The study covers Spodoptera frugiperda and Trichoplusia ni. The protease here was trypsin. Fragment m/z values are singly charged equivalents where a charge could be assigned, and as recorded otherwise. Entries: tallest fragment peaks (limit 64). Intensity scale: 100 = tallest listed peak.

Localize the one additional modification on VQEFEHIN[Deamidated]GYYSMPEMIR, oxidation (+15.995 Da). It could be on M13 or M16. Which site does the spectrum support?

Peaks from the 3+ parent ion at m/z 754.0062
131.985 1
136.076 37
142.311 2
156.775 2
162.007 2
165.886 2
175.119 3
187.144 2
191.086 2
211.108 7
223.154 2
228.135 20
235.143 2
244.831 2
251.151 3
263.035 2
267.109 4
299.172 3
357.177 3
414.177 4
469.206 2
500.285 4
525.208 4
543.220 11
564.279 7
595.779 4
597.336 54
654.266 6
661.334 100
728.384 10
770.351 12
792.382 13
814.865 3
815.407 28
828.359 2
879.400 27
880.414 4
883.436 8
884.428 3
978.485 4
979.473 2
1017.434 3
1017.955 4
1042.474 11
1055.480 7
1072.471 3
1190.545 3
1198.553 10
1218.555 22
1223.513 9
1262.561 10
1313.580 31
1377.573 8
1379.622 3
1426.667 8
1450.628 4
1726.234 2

ion(s): y4 at 564.279 and y5 at 661.334 | fits: M16 | does not fit: M13. The modification is on M16: VQEFEHIN[Deamidated]GYYSMPEM[Oxidation]IR.

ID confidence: very high
Annotation:
ion	m/z
imm. Y	136.076
y1	175.119
b2-NH3	211.108
internal HI-CO	223.154
b2	228.135
internal HI	251.151
internal EH	267.109
b3	357.177
internal FEH	414.177
y4-CH4SO	500.285
internal EFEH	543.220
y4	564.279
y5-CH4SO	597.336
y5	661.334
b6	770.351
y6	792.382
y7-CH4SO	815.407
y7	879.400
b7	883.436
y8	1042.474
b9	1055.480
y17-NH3²⁺	1072.471
a10	1190.545
y10-CH4SO	1198.553
b10	1218.555
y10	1262.561
y11-CH4SO	1313.580
y11	1377.573
y12-CH4SO	1426.667
b12-H2O	1450.628